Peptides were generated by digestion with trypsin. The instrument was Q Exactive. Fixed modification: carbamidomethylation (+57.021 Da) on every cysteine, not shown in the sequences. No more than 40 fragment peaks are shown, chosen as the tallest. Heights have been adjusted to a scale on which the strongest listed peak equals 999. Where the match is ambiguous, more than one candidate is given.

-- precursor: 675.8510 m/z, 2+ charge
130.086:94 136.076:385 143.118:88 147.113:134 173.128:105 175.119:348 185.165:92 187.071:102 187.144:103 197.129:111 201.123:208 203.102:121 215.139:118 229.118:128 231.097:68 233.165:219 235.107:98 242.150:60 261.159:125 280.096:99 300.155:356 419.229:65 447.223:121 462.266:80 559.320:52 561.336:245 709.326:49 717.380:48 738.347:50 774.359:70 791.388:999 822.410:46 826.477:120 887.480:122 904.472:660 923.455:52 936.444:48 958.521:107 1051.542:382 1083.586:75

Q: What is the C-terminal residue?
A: It is arginine (R).

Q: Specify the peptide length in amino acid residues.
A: It has 12 residues.

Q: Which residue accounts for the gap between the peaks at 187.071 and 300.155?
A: Gap 113.084: leucine or isoleucine (L/I), residue mass 113.084.

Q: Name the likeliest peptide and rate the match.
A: ADIFLDDVTVSR - firm

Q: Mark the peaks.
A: 173.128: int VT-CO | 175.119: y1 | 187.071: b2 | 201.123: int VT | 229.118: int DI | 233.165: int IF-CO | 261.159: int IF | 300.155: b3 | 419.229: a4 | 447.223: b4 | 462.266: y4 | 561.336: y5 | 774.359: y7-NH3 | 791.388: y7 | 904.472: y8 | 1051.542: y9

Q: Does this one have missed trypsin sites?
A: No.